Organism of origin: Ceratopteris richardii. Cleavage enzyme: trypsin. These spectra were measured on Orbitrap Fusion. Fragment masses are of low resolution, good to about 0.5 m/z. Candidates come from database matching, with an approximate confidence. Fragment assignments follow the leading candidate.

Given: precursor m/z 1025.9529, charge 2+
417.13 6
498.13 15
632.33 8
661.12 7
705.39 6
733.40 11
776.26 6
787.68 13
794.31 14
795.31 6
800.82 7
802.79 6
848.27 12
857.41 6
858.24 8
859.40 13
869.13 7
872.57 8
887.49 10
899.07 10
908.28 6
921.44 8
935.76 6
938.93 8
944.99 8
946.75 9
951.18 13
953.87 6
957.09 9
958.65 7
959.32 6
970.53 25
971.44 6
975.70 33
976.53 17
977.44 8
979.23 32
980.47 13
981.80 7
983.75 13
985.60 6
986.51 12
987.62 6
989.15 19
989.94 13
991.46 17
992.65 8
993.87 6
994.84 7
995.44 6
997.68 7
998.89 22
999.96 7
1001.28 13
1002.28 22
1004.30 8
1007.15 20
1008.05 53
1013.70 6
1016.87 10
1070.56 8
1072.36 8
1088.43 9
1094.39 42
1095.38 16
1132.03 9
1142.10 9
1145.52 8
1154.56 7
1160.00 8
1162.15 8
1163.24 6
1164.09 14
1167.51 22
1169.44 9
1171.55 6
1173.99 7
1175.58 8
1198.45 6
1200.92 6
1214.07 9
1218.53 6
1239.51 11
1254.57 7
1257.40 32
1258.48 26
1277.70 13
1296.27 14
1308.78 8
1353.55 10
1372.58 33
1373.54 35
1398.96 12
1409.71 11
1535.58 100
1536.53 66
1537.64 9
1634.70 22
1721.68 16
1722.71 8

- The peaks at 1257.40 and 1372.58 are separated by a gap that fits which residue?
  A residue mass of 115.03, that of aspartate (D), matches the observed gap of 115.18.

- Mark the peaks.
  417.13 is b4, 498.13 is b5-H2O, 632.33 is y6, 661.12 is b6-H2O, 733.40 is y7, 776.26 is b7-H2O, 794.31 is b7, 795.31 is b7 isotope, 848.27 is y8, 975.70 is y17++, 979.23 is y9, 1016.87 is precursor-H2O++, 1072.36 is b9, 1094.39 is y10, 1095.38 is y10 isotope, 1239.51 is y11-H2O, 1257.40 is y11, 1258.48 is y11 isotope, 1372.58 is y12, 1373.54 is y12 isotope, 1535.58 is y13, 1536.53 is y13 isotope, 1634.70 is y14, 1721.68 is y15, 1722.71 is y15 isotope

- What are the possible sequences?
  TPMSVYDYDMDTGESVLK
Match probability: 99%

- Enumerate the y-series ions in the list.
  y6, y7, y8, y9, y10, y11, y12, y13, y14, y15 and y17.

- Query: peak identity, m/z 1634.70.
  The peak at m/z 1634.70 is y14: the last 14 residues (VYDYDMDTGESVLK), charge 1+.